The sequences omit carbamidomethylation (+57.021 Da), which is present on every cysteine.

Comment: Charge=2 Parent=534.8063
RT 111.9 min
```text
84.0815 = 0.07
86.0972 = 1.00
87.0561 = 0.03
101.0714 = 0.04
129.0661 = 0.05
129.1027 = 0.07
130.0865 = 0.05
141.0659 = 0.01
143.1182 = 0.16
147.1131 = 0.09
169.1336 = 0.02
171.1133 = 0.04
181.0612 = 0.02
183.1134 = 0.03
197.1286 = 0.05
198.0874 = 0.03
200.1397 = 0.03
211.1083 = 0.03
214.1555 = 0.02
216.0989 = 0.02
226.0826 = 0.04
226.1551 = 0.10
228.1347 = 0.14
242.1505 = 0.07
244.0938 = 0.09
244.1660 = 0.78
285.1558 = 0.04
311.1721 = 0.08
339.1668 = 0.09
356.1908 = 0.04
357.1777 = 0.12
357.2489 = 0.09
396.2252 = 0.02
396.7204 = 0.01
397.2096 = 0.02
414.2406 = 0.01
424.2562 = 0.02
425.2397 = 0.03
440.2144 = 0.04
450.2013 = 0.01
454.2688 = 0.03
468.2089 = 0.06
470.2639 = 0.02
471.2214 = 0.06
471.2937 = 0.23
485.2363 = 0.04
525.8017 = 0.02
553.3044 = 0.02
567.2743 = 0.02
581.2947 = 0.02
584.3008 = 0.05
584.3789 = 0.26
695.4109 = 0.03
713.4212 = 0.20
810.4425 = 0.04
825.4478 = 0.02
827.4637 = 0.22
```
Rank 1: AGLNEINLPK
Confidence: 99%
Next best: n/a
Error: +0.5 ppm
Cleavages seen: 8 of 9
Precursor neutral mass: 1067.598 Da
Residues whose order the peaks leave open: A1-G2
Matched peaks: 147.11 y1; 244.17 y2; 357.25 y3; 471.29 y4; 584.38 y5; 713.42 y6; 827.46 y7; 129.07 b2; 242.15 b3; 356.19 b4; 485.24 b5; 825.45 b8; 129.10 y1-H2O; 130.09 y1-NH3; 226.16 y2-H2O; 454.27 y4-NH3; 695.41 y6-H2O; 810.44 y7-NH3; 339.17 b4-NH3; 468.21 b5-NH3; 581.29 b6-NH3; 101.07 a2; 214.16 a3; 525.80 prec-H2O²⁺; 143.12 GL-CO internal; 171.11 GL internal; 200.14 LN-CO internal; 216.10 NE-CO internal; 226.08 NE-H2O internal; 228.13 LN internal; 244.09 NE internal; 285.16 GLN internal; 357.18 LNE internal; 470.26 LNEI internal; 471.22 NEIN internal; 84.08 imm. K-NH3; 86.10 imm. L/I; 87.06 imm. N

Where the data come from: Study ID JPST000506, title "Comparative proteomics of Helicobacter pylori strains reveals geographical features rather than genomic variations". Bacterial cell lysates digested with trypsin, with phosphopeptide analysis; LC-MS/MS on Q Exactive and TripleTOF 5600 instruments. Sample conditions: organism: Helicobacter pylori. The protein sample was treated with trypsin for digestion.